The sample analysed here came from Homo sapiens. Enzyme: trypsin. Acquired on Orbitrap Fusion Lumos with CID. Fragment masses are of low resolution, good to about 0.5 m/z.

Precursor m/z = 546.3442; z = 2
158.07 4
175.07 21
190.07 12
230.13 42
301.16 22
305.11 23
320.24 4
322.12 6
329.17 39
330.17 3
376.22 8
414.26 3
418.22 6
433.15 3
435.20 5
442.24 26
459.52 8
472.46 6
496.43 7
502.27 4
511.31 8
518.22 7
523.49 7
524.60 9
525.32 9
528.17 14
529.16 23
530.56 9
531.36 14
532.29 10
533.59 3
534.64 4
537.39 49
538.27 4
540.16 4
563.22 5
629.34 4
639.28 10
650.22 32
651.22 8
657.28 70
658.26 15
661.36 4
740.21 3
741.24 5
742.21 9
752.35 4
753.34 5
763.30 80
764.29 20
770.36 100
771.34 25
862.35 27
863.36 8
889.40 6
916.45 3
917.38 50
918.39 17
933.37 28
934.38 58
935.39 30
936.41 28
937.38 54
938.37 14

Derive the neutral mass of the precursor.
M = (m/z − 1.00728) × 2 = 1090.674 Da.

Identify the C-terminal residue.
Arginine, R.

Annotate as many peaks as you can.
770.36 (b5); 763.30 (y6); 657.28 (b4); 917.38 (b6); 537.39 (precursor-18^2+); 329.17 (b1); 650.22 (y5); 442.24 (b2); 771.34 (b5 isotope); 305.11 (y2-17); 529.16 (b3); 301.16 (a1); 175.07 (y1); 764.29 (y6 isotope); 918.39 (b6 isotope); 658.26 (b4 isotope); 639.28 (b4-18); 511.31 (b3-18); 651.22 (y5 isotope); 418.22 (y3-17); 322.12 (y2); 753.34 (b5-17); 435.20 (y3); 563.22 (y4); 158.07 (y1-17); 629.34 (a4); 752.35 (b5-18); 414.26 (a2)

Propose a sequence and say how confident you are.
(tmt)-VLSQIFR, 99%

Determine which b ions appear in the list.
b1, b2, b3, b4, b5 and b6.

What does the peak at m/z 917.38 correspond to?
m/z 917.38 is identified as b6, representing the first 6 residues (VLSQIF), charge 1+.